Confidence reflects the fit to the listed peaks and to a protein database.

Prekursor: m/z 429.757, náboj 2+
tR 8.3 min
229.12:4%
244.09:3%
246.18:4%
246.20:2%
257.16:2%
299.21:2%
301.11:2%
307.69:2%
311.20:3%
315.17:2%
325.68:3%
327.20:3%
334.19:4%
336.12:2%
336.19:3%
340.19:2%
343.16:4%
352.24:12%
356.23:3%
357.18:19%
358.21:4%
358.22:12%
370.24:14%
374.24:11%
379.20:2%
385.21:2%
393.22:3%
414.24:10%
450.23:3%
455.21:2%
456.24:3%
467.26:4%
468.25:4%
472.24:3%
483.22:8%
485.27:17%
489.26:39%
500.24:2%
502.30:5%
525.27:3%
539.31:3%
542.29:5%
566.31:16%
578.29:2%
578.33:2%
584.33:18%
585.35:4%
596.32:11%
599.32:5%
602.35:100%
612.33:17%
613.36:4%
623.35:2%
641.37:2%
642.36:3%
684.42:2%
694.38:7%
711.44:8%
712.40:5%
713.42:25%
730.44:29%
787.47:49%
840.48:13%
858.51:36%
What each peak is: y2+ +VK at 246.18; y3+ +Q at 374.24; y4+ +D at 489.26; y5+ +L at 602.35; y6+ +K at 730.44; y7+ +G at 787.47; b3+ +AGK at 257.16; b4+ +L at 370.24; b5+ +D at 485.27; b7+ +QV at 712.40; y4-NH3+ at 472.24; y6-NH3+ at 713.42; b4-H2O+ at 352.24; b5-H2O+ at 467.26; b5-NH3+ at 468.25; prec+ at 858.51; LD internal at 229.12; DQ internal at 244.09; GKL internal at 299.21; DQV internal at 343.16; LDQ internal at 357.18; GKLD internal at 414.24; LDQV internal at 456.24
Best match: AGKLDQVK, high
PTMs: none; Calculated monoisotopic mass: 857.4971 Da; Matched intensity: 66%; Organism: Brucella abortus; Precursor neutral mass: 857.499 Da; Order taken from the database: none

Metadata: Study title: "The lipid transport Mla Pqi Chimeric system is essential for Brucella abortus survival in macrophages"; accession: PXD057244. The sample under study is from Brucella abortus. Peptides were generated by digestion with trypsin. The measurements were made on timsTOF Pro.